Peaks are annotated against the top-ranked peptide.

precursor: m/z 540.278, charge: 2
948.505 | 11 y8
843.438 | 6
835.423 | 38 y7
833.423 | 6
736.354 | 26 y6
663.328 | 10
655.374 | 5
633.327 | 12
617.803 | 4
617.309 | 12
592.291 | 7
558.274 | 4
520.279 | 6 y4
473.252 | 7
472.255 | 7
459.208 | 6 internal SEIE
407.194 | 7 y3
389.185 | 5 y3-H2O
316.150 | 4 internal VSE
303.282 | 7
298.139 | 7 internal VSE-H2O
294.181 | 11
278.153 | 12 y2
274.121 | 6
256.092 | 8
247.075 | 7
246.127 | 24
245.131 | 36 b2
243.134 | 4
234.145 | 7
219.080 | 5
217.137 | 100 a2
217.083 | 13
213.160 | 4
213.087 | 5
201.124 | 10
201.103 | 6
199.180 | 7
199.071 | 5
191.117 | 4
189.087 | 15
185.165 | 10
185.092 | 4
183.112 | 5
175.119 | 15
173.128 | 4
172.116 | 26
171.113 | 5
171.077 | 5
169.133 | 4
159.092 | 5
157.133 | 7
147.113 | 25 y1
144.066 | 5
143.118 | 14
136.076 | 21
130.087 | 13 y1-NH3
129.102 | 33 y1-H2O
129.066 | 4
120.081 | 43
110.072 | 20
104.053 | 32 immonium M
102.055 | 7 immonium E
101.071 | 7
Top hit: MLVSEIEMK
Chance of being right: 99%
Formula: C46H82N10O15S2
Bond coverage: 7 of 8
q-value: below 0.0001
Observed mass: 1078.541 Da
Order taken from the database: S4-E5

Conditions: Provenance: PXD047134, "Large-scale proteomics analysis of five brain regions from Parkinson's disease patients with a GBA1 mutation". The sample was obtained from Homo sapiens. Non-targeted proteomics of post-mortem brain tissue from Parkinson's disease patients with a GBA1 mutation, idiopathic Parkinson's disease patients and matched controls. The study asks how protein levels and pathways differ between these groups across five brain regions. Sample conditions: material: brain tissue; clinical group: control. The protease here was trypsin. MS/MS on Q Exactive HF, fragmentation by HCD.